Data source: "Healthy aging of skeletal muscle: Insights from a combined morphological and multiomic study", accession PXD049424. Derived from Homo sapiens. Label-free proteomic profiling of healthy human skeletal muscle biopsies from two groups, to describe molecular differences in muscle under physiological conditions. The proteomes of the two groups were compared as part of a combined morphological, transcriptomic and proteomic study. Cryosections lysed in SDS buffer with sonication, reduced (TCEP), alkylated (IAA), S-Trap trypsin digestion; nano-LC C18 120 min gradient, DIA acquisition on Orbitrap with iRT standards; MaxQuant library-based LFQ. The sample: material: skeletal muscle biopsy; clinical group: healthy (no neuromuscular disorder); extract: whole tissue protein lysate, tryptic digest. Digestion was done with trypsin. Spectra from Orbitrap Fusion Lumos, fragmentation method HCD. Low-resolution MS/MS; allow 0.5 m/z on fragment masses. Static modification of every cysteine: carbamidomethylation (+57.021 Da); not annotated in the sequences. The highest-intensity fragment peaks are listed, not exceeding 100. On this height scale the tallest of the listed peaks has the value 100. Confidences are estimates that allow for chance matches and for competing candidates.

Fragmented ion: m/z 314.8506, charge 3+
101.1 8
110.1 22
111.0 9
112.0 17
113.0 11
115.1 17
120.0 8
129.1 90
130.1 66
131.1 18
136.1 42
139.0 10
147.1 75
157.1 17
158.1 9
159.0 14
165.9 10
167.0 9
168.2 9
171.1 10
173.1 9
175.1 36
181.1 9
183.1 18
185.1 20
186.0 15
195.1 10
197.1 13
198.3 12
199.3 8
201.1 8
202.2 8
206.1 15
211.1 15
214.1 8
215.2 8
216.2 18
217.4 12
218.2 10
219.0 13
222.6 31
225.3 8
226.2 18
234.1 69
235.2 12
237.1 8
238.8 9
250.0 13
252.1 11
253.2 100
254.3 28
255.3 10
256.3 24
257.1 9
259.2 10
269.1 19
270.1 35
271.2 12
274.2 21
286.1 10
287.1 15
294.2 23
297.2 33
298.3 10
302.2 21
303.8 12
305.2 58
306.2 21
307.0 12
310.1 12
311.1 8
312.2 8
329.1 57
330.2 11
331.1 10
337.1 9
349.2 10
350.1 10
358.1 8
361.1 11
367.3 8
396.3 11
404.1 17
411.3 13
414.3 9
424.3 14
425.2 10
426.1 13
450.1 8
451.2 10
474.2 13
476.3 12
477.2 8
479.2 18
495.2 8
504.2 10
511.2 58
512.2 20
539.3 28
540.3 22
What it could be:
1) DGRPLVASK - 99%
Mods: none
Molecular formula: C40H71N13O13
Monoisotopic mass: 941.5294 Da
Intensity explained: 24%
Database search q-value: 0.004
Protein: Titin (TTN, Q8WZ42)
Protein positions: 4980-4988
Protein's organism: Homo sapiens
Neutral mass: 941.530 Da
Identified fragments: 129.1: y1-18; 147.1: y1; 234.1: y2; 305.2: y3; 329.1: b3; 270.1: b5^2; 539.3: b5; 259.2: y5^2; 414.3: y8^2; 173.1: b2